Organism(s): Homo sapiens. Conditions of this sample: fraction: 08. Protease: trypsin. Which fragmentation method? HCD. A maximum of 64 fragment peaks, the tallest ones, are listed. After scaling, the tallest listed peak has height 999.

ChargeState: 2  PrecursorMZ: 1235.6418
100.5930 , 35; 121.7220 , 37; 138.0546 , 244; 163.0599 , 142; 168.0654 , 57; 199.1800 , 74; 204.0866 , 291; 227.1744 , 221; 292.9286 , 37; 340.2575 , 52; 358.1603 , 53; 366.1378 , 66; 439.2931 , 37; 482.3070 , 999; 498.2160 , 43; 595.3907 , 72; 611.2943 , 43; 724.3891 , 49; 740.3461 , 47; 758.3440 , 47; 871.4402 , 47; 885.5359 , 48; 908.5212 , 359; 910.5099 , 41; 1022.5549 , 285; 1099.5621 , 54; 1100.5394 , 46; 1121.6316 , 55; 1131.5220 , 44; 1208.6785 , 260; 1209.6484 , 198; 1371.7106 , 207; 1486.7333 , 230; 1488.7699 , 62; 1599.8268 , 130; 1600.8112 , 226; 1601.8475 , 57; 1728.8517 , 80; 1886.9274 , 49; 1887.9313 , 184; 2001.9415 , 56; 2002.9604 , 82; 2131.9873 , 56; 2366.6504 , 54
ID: LLLEDGTELDYSVNPESLPPLR (almost certain, 99%)
PTMs: none | Precursor mass error: +2.1 ppm | Matched intensity: 61% | Organism: Homo sapiens | Measured neutral mass: 2469.269 Da | Residues whose order the peaks leave open: G6-T7, P15-S17, P19-R22
Marked peaks: a2 (199.1800), b2 (227.1744), b3 (340.2575), LED internal (358.1603), y4 (482.3070), y5 (595.3907), b7-18 (724.3891), b8 (871.4402), y8 (908.5212), y9 (1022.5549), b10 (1099.5621), y10 (1121.6316), y11 (1208.6785), y12 (1371.7106), y13 (1486.7333), y14 (1599.8268), y15 (1728.8517), y17 (1886.9274), y18 (2001.9415), y18+i (2002.9604)